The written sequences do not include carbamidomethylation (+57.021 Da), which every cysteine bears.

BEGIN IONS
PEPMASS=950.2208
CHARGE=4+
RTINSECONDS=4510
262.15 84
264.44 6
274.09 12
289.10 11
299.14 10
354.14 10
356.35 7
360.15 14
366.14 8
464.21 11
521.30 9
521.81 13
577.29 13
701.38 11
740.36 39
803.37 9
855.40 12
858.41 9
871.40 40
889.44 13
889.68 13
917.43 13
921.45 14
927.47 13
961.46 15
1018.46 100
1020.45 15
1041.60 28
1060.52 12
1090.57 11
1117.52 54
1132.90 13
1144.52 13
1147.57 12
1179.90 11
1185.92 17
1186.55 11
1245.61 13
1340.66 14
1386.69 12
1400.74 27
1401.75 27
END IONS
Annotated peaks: 262.15 is y2+, 289.10 is int(CQ), 360.15 is y3-NH3+, 464.21 is y4+, 577.29 is y5+, 740.36 is y6+, 871.40 is y7+, 889.44 is y31++++, 889.68 is y31++++ iso1, 1018.46 is y8+, 1060.52 is b19++, 1117.52 is y9+, 1147.57 is y19++, 1245.61 is y10+, 1340.66 is b24++
Sequence: LECGANDMKVSLGKCQLKSLGFDKVFMYLSDSR with an M+1 precursor
How sure: strong, 90%
Molecular formula: C164H266N44O51S4
Theoretical neutral mass: 3795.8456 Da
Share of listed intensity explained: 55%
Cleavages seen: 11 of 32
Protein match: Uromodulin (UMOD, P07911)
Precursor neutral mass: 3796.854 Da (M+1 peak)
Order taken from the database: L1-E2, C3-K14, C15-S19, L20-D23, S30-D31, S32-R33

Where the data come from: The sample was sourced from Homo sapiens. Sample conditions: material: urine; method: MStern blot, Q Exactive, 75 min gradient, DDA. Protein cleavage by trypsin. Dissociation method: HCD.